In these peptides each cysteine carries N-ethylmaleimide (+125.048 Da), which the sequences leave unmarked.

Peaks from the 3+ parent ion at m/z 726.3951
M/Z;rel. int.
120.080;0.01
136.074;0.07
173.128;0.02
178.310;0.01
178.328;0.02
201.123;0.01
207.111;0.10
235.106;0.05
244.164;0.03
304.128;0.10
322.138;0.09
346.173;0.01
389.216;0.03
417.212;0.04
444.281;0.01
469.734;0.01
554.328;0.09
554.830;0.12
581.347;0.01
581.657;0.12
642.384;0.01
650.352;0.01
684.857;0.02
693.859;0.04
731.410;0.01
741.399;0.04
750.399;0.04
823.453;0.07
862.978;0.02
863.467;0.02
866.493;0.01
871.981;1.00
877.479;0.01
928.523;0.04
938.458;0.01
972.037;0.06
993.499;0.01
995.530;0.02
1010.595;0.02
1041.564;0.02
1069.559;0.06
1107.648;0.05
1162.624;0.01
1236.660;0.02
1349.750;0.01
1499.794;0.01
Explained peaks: 244.164 (y(2) +PK), 444.281 (y(4) +SL), 581.347 (y(5) +H), 866.493 (y(7) +WV), 995.530 (y(8) +E), 1236.660 (y(10) +QL), 1349.750 (y(11) +I), 823.453 (y(14)^2 +PAQ), 871.981 (y(15)^2 +P), 928.523 (y(16)^2 +L), 972.037 (y(17)^2 +S), 235.106 (b(2) +AY), 322.138 (b(3) +S), 1069.559 (b(10)), 862.978 (y(15)-H2O^2), 863.467 (y(15)-NH3^2), 304.128 (b(3)-H2O), 417.212 (b(4)-H2O), 207.111 (a(2)), 1041.564 (a(10)), 173.128 (int(SL-CO)), 201.123 (int(SL)), 136.074 (Imm-Y)
Possible sequences:
1. AYSLPPAQIQLEWVHSLPK (prob. 99%)
Molecular formula: C103H157N25O27 | Monoisotopic mass: 2176.1681 Da | Mass error: -2.1 ppm | Share of listed intensity explained: 73% | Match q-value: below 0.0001 | Neutral mass: 2176.163 Da | Order not fixed by the main ion series: A1-Y2, P6-Q8, W13-V14, S16-L17, P18-K19

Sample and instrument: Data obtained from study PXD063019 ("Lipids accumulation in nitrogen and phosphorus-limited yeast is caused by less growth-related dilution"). The study covers Yarrowia lipolytica and Rhodotorula toruloides. Recorded for this sample: strain: IFO0880; material: cells; method: label-free data-dependent acquisition, Orbitrap Fusion Lumos. Protein cleavage by trypsin. Peptide fragmentation: HCD.